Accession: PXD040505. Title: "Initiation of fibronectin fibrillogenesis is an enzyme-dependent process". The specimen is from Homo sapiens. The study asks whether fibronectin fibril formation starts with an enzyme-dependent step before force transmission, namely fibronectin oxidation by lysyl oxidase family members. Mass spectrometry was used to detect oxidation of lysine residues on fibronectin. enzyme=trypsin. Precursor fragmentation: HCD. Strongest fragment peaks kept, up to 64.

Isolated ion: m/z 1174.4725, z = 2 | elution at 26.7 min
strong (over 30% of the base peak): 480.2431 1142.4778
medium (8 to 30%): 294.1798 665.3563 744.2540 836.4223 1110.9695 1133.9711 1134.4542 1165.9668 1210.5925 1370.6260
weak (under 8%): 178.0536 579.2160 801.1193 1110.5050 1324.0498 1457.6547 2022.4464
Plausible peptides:
* (pyro)-QGENGQM(ox)M(ox)SC(cam)TC(cam)LGNGKGEFK | 0.90
Chemical formula: C92H146N28O36S4 | Precursor error: -1.4 ppm | Matched intensity: 43% | Bond coverage: 8 of 20 | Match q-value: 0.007
Identified fragments:
y4: 480.2431
y8: 836.4223
precursor-17^2+: 1165.9668
y2: 294.1798
b7: 744.2540
y6: 665.3563
y12: 1370.6260
y11: 1210.5925
y13: 1457.6547
b6-18: 579.2160